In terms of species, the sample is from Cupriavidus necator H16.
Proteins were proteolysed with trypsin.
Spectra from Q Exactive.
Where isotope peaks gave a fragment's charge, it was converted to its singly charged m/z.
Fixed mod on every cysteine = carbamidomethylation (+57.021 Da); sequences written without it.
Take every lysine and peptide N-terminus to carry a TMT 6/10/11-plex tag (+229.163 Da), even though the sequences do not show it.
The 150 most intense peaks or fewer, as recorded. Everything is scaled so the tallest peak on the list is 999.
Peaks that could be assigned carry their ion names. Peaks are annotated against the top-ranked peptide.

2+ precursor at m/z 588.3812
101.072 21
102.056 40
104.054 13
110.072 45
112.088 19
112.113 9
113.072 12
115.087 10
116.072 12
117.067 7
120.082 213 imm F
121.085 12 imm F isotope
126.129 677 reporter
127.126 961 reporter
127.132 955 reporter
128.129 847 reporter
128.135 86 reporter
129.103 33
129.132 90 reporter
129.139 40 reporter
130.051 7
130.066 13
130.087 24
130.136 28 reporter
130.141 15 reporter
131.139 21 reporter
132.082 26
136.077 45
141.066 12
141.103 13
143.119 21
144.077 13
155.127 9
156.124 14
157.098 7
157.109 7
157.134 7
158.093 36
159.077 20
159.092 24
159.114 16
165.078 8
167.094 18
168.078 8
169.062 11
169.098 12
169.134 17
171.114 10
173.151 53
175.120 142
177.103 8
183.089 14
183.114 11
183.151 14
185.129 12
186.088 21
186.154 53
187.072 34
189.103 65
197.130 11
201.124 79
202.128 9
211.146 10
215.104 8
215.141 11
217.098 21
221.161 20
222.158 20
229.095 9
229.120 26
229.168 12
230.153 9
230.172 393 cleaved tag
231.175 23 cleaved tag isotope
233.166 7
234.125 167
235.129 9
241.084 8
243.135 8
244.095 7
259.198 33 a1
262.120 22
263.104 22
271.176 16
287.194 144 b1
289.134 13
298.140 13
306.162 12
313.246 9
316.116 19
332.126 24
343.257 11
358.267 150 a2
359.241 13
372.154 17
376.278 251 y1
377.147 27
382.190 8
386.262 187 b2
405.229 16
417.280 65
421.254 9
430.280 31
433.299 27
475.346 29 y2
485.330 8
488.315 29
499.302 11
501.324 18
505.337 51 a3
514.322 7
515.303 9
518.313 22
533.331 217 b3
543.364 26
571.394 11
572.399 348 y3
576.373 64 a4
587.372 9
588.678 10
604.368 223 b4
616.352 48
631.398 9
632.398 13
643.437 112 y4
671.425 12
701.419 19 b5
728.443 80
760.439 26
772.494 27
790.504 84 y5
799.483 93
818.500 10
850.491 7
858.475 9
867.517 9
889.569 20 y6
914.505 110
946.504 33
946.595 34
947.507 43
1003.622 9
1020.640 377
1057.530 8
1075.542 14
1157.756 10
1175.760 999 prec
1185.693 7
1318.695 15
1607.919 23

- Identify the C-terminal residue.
  Lysine, written K.

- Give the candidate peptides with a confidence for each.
  GVFAPVK (0.99)

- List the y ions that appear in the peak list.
  y1, y2, y3, y4, y5 and y6.

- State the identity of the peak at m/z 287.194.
  m/z 287.194 = b1; the first residue (G), charge 1+.